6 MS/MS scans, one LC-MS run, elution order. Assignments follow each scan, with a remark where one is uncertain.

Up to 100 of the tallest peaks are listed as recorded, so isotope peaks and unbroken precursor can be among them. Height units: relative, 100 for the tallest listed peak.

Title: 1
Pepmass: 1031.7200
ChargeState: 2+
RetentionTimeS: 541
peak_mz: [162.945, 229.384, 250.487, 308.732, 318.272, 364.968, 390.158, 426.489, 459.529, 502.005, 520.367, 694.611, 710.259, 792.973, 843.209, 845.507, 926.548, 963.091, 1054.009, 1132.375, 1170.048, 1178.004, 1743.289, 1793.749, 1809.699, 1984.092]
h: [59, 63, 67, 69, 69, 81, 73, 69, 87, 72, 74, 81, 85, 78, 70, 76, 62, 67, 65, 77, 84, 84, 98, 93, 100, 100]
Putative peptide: not identified

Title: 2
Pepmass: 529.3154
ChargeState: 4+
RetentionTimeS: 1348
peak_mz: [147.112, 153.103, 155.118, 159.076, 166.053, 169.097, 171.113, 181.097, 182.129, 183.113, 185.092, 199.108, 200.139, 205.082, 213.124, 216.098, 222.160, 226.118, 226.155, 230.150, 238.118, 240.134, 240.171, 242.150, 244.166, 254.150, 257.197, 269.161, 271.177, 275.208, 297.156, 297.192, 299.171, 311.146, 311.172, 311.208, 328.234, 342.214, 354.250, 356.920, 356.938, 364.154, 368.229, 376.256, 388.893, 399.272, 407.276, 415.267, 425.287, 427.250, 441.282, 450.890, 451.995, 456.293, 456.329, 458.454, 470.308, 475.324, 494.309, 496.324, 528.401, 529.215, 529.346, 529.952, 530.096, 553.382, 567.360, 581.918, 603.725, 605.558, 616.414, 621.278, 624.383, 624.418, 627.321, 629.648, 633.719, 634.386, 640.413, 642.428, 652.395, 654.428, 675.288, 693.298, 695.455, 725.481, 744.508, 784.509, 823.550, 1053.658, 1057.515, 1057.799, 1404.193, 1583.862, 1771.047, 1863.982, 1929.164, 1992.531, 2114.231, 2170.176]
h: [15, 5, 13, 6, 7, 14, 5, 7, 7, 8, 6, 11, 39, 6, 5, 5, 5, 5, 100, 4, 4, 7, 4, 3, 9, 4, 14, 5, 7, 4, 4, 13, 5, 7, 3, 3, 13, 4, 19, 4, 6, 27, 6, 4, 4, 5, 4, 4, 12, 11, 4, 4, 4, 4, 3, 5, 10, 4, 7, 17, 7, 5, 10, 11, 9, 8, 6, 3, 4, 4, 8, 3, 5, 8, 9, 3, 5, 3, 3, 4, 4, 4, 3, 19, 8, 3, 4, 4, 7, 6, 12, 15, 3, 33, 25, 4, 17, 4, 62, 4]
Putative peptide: AKKAPKGKDAPKGAPKEAPPK (fairly high, 90%)
Explained peaks: 147.112 -> y1+ | 244.166 -> y2+ | 171.113 -> y3++ | 200.139 -> b2+ | 328.234 -> b3+ | 399.272 -> b4+ | 496.324 -> b5+ | 624.418 -> b6+ | 226.155 -> y2-H2O+ | 182.129 -> b2-H2O+ | 183.113 -> b2-NH3+ | 311.208 -> b3-NH3+ | 2114.231 -> parent+

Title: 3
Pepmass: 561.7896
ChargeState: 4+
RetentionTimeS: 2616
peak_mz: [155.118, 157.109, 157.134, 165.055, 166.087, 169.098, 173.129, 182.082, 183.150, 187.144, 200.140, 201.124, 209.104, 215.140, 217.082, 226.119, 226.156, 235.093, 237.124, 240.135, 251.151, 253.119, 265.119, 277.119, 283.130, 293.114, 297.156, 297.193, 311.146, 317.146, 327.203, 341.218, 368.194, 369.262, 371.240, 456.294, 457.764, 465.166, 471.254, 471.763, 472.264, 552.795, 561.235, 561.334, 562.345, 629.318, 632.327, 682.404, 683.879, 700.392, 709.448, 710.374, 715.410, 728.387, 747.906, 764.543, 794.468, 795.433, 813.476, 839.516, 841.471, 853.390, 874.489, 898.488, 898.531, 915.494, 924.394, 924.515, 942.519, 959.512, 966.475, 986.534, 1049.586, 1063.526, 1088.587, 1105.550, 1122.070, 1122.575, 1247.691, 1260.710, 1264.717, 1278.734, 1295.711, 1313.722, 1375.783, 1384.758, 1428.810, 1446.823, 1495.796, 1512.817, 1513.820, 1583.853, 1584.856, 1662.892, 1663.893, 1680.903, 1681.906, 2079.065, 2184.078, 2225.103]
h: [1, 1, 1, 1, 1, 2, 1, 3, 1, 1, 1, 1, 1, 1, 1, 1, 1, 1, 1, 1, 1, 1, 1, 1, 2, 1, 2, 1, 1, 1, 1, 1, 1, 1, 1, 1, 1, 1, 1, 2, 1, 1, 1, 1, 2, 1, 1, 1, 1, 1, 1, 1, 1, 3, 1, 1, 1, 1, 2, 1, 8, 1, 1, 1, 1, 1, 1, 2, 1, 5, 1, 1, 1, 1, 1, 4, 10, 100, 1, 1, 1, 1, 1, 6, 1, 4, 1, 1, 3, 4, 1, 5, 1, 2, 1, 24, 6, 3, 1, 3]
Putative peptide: unknown

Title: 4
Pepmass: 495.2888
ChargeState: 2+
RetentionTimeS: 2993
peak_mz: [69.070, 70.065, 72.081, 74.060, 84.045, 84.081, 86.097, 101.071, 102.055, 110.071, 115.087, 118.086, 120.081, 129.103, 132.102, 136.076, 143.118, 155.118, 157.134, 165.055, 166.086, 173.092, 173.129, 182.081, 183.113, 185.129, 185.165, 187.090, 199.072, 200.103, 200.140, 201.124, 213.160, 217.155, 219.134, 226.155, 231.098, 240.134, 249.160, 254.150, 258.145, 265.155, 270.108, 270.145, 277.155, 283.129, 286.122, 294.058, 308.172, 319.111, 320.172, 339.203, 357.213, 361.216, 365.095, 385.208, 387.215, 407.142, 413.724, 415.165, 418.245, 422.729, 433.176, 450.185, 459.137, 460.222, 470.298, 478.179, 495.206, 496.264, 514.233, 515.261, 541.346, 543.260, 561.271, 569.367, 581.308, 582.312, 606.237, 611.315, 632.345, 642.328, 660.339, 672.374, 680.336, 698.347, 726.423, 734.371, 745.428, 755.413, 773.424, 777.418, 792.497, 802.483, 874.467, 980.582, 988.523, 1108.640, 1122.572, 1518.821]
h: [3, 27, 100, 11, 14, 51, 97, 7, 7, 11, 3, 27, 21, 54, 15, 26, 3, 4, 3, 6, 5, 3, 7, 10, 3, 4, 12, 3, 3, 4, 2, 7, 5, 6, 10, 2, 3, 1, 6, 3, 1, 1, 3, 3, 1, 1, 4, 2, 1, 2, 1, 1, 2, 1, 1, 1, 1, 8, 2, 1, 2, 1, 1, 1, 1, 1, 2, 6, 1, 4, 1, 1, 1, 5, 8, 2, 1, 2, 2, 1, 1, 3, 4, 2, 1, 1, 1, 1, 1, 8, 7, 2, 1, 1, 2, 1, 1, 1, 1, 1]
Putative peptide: IVKEVCTVV (fairly high, 90%)
Explained peaks: 118.086 -> y1+ | 217.155 -> y2+ | 777.418 -> y7+ | 213.160 -> b2+ | 470.298 -> b4+ | 569.367 -> b5+ | 672.374 -> b6+ | 773.424 -> b7+ | 387.215 -> b7++ | 755.413 -> b7-H2O+ | 185.165 -> a2+ | 745.428 -> a7+ | 339.203 -> int VKE-H2O | 357.213 -> int VKE | 433.176 -> int EVCT | 460.222 -> int KEVC | 72.081 -> immonium V | 74.060 -> immonium T | 84.045 -> immonium E-H2O | 84.081 -> immonium K-NH3 | 86.097 -> immonium L/I | 102.055 -> immonium E

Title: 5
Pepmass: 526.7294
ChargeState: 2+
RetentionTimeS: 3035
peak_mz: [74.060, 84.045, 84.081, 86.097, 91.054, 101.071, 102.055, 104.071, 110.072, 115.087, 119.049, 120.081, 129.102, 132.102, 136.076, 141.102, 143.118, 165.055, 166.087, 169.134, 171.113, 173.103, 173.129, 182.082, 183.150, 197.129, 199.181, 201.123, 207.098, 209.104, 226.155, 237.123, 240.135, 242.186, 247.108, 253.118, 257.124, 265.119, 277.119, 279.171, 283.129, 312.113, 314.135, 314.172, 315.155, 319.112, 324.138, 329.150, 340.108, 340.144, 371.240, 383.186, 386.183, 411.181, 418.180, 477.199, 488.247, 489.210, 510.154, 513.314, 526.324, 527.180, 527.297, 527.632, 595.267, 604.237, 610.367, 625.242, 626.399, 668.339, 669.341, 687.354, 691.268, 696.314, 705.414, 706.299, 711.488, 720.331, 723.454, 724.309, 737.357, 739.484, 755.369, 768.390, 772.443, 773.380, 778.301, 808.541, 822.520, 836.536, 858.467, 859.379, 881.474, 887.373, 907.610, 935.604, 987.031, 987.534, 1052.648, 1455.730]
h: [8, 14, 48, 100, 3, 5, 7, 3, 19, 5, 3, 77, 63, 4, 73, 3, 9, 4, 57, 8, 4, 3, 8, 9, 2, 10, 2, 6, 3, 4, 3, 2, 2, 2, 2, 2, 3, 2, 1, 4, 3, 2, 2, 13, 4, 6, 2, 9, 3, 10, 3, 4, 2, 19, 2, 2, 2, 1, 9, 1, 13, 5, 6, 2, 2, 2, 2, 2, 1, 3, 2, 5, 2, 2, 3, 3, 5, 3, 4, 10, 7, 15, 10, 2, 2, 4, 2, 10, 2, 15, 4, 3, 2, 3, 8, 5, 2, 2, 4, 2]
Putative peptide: VCHAPSEYF (fairly high, 90%)
Explained peaks: 166.087 -> y1+ | 329.150 -> y2+ | 477.199 -> y8++ | 340.144 -> b3+ | 411.181 -> b4+ | 595.267 -> b6+ | 724.309 -> b7+ | 887.373 -> b8+ | 706.299 -> b7-H2O+ | 383.186 -> a4+ | 696.314 -> a7+ | 859.379 -> a8+ | 312.113 -> int CHA | 314.135 -> int PSE | 84.045 -> immonium E-H2O | 102.055 -> immonium E | 110.072 -> immonium H | 120.081 -> immonium F | 136.076 -> immonium Y

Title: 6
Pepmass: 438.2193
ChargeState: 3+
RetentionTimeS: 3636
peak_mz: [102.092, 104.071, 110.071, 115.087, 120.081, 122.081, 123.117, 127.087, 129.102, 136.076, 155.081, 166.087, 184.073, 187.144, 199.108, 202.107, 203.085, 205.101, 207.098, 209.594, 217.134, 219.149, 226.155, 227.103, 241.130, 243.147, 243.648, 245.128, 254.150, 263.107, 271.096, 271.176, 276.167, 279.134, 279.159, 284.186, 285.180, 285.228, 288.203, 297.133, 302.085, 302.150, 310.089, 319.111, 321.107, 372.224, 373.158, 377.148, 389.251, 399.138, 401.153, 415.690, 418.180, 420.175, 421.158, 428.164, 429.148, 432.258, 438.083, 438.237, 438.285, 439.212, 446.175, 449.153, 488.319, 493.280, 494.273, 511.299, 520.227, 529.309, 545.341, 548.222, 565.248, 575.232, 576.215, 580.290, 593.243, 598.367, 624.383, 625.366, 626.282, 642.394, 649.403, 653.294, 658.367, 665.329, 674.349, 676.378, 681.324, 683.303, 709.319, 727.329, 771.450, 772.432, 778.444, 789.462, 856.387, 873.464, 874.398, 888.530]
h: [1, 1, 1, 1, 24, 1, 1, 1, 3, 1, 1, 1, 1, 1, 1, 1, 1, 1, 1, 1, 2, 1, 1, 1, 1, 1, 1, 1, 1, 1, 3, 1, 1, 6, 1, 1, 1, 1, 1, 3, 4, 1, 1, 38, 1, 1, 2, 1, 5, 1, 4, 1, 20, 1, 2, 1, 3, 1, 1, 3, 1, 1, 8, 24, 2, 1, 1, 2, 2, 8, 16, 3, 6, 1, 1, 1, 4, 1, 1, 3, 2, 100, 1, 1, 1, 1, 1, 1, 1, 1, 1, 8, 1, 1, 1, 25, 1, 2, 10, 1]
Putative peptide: unknown

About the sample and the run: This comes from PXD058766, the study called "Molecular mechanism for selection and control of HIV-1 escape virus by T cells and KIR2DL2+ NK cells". Organisms in this study: Homo sapiens and Human immunodeficiency virus 1. The study examines how HLA-C*12:02-restricted CD8+ T cells select an HIV-1 Pol escape mutant (PolV472A) and how KIR2DL2+ NK cells recognise cells infected with it. HLA class I immunopeptidomes were profiled from CD4.221-C*12:02 cells infected with wild-type NL4-3 or the PolV472A mutant virus, each sample split into odd and even HPLC fraction pools. Recorded for this sample: strain: CD4.221-C*12:02; material: B lymphoblastoid cells; treatment: HIV-1 NL4-3 PolV472A infection; genotype: virus Pol V472A mutant; time: 3 days post infection; extract: HLA class I peptides (W6/32 immunoprecipitation); fraction: even fraction pool. Protease: none. Instrument of acquisition: Q Exactive HF.